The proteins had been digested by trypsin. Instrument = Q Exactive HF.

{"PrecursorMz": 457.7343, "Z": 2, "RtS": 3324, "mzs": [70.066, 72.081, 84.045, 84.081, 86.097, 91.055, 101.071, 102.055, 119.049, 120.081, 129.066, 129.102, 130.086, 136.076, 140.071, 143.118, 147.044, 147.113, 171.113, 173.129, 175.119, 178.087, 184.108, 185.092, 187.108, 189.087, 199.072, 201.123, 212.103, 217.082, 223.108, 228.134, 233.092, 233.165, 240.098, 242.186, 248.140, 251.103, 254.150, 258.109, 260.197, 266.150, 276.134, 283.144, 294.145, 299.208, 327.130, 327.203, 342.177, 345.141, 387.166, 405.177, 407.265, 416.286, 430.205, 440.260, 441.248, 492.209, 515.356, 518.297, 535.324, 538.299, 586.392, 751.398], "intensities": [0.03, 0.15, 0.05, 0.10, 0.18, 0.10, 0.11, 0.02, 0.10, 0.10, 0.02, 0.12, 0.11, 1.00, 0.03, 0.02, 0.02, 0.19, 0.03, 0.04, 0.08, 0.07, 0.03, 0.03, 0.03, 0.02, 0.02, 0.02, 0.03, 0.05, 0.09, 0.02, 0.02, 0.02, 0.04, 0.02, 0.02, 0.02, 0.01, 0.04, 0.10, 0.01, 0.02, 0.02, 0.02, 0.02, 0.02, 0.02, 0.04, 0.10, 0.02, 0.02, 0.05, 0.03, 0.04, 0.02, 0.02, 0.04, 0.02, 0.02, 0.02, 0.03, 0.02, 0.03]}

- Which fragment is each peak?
  imm(E-H2O) (84.045); imm(K-NH3) (84.081); imm(L/I) (86.097); imm(Q) (101.071); imm(E) (102.055); imm(F) (120.081); y1-H2O (129.102); y1-NH3 (130.086); imm(Y) (136.076); y1 (147.113); SE-CO internal (189.087); SE-H2O internal (199.072); SE internal (217.082); a2 (223.108); b2-H2O (233.092); EQ-H2O internal (240.098); y2-H2O (242.186); QF-CO internal (248.140); b2 (251.103); EQ internal (258.109); y2 (260.197); QF internal (276.134); SEQ-H2O internal (327.130); SEQ internal (345.141); EQF-H2O internal (387.166); EQF internal (405.177); y3 (407.265); SEQF internal (492.209); y4-NH3 (518.297); y4 (535.324); y6 (751.398)

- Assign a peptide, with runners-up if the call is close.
  #1 YSEQFLK (prob. 0.99)